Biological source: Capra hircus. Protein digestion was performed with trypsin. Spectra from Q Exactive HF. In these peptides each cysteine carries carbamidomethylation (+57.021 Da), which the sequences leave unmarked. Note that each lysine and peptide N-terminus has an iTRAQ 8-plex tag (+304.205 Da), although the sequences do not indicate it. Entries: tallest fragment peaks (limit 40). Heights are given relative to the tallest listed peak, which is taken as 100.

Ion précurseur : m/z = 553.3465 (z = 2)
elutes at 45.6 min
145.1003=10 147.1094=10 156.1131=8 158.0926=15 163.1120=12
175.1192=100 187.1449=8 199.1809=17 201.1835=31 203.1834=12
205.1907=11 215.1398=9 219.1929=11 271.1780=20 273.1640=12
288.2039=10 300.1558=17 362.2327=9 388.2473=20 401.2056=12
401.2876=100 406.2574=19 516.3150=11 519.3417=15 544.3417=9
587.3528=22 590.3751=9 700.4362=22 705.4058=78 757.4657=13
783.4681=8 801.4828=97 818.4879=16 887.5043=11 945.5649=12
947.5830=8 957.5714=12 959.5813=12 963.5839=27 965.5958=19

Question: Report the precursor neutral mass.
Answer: It comes to 1104.678 Da, via (m/z − 1.00728) × 2.

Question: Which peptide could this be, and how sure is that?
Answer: TIADIIR (95%)

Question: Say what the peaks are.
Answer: y1-NH3 158.0926 | y1 175.1192 | y2-NH3 271.1780 | y2 288.2039 | internal IAD 300.1558 | y3 401.2876 | b1 406.2574 | y4 516.3150 | b2 519.3417 | p-H2O^2 544.3417 | y5 587.3528 | b3 590.3751 | y6 700.4362 | b4 705.4058 | b5 818.4879